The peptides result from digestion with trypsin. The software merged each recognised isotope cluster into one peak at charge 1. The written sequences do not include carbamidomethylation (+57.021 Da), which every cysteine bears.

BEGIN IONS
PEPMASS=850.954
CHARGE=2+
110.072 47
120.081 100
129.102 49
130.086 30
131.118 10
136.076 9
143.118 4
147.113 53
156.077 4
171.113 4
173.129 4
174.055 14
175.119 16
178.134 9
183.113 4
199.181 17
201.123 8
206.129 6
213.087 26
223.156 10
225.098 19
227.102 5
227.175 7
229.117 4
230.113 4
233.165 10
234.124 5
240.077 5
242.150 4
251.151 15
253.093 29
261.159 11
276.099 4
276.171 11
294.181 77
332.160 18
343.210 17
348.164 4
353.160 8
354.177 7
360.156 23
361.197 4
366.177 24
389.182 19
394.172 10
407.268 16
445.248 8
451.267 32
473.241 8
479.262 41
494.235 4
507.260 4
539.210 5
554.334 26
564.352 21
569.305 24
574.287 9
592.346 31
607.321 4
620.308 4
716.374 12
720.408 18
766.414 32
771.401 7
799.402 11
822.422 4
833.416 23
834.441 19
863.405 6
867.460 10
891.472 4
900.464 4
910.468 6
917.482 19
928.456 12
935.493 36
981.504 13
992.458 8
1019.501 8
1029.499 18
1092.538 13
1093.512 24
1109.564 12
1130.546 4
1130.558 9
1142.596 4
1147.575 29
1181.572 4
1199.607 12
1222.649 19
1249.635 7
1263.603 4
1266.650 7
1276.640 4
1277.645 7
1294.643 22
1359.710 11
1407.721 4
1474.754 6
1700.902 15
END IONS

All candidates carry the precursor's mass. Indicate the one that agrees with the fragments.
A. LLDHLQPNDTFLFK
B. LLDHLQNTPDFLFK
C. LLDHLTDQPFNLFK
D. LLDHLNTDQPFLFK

B = LLDHLQNTPDFLFK. The counts of b and y ions that match are 17 for A, 20 for B, 12 for C and 15 for D.

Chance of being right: 99%
Fragment annotation:
* 120.081 = imm F
* 294.181 = y2
* 147.113 = y1
* 129.102 = y1-H2O
* 110.072 = imm H
* 479.262 = b4
* 935.493 = b8
* 766.414 = y6
* 451.267 = a4
* 592.346 = b5
* 130.086 = y1-NH3
* 1147.575 = b10
* 253.093 = DH internal
* 554.334 = y4
* 213.087 = PD internal
* 366.177 = LDH internal
* 360.156 = PDF internal
* 1294.643 = b11
* 564.352 = a5
* 917.482 = b8-H2O
* 1222.649 = y10
* 834.441 = b7
* 225.098 = DH-CO internal
* 720.408 = b6
* 199.181 = a2
* 407.268 = y3
* 1700.902 = precursor
* 251.151 = HL internal
* 981.504 = y8
* 1092.538 = y9-NH3
* 1109.564 = y9
* 276.171 = y2-H2O
* 1359.710 = y11
* 261.159 = FL internal
* 223.156 = HL-CO internal
* 867.460 = y7
* 233.165 = FL-CO internal
* 574.287 = b10++
* 201.123 = LD-CO internal
* 473.241 = PDFL internal
* 227.175 = b2
* 1266.650 = a11
* 494.235 = DHLQ internal
* 620.308 = PDFLF internal
* 242.150 = LQ internal
* 1130.546 = b10-NH3
* 1407.721 = b12
* 229.117 = LD internal
* 1276.640 = b11-H2O